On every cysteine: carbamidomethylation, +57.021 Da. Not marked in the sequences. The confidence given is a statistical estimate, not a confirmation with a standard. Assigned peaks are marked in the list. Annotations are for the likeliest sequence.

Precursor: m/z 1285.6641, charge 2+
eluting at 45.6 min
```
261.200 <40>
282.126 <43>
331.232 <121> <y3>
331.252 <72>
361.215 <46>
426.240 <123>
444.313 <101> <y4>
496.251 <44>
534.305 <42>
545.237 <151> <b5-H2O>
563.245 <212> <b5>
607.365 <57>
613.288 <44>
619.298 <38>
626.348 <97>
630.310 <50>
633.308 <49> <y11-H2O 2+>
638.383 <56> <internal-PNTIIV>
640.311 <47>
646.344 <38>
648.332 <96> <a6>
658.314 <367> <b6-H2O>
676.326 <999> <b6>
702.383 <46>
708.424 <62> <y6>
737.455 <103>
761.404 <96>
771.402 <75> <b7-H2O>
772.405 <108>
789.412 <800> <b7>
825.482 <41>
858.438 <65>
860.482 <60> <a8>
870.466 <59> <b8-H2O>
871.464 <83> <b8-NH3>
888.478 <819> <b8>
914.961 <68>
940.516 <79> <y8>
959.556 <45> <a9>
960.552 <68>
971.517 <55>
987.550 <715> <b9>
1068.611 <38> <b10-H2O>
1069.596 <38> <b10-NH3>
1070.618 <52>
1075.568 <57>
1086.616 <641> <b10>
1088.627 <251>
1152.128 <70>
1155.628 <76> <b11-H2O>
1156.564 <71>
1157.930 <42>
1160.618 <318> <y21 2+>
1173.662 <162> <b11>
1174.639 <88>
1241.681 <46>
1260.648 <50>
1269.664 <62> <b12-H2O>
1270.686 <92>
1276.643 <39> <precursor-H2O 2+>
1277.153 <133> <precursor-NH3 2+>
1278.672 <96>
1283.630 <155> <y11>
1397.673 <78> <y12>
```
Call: YSPNTIIVVVSNPMDTMTYLALK
Certainty: confident
Alternative assignments: none
Chemical formula: C116H188N26O35S2
Calculated monoisotopic mass: 2569.3172 Da
Precursor error: -1.4 ppm
Share of listed intensity explained: 74%
Bond coverage: 13 of 22
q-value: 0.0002
Measured neutral mass: 2569.314 Da

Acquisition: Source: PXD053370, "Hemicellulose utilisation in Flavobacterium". Taxonomy: Flavobacterium sp. F52. Sample details: strain: DSM2064 (UW101); material: whole cells; medium: minimal A medium with xyloglucan. The protease here was trypsin. Run on Orbitrap Fusion.